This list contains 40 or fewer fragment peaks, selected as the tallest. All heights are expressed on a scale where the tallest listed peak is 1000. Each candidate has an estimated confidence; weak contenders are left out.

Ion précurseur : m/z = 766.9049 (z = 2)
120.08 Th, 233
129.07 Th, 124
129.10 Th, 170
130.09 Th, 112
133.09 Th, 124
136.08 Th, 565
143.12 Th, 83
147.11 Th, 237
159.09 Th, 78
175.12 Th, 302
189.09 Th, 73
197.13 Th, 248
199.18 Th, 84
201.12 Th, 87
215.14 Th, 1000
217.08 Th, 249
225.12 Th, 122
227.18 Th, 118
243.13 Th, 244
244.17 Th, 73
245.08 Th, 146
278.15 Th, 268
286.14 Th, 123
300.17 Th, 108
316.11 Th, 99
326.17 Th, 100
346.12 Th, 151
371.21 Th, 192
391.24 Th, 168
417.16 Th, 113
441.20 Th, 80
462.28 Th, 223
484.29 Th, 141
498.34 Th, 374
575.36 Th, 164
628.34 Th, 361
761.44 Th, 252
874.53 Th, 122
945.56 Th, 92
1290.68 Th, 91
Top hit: EITDEALWLAIMK
Estimated probability: 0.99
Chemical formula: C70H113N15O21S | Monoisotopic mass: 1531.7956 Da | Bond coverage: 9 of 12 | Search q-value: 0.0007 | Observed mass: 1531.795 Da | Order not shown by the fragments: E1-I2, T3-E5
Identified fragments: 147.11 = y1 +K, 278.15 = y2 +M, 391.24 = y3 +I, 462.28 = y4 +A, 575.36 = y5 +L, 761.44 = y6 +W, 874.53 = y7 +L, 945.56 = y8 +A, 1290.68 = y11 +TDE, 243.13 = b2 +EI, 129.10 = y1-H2O, 130.09 = y1-NH3, 225.12 = b2-H2O, 326.17 = b3-H2O, 441.20 = b4-H2O, 215.14 = a2, 189.09 = internal TD-CO, 217.08 = internal TD, 245.08 = internal DE, 300.17 = internal LW, 316.11 = internal DEA, 346.12 = internal TDE, 371.21 = internal ALW, 417.16 = internal TDEA, 484.29 = internal ALWL, 159.09 = immonium W

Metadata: Species in the dataset: Spodoptera frugiperda and Trichoplusia ni. Protein digestion was performed with trypsin. The software merged each recognised isotope cluster into one peak at charge 1.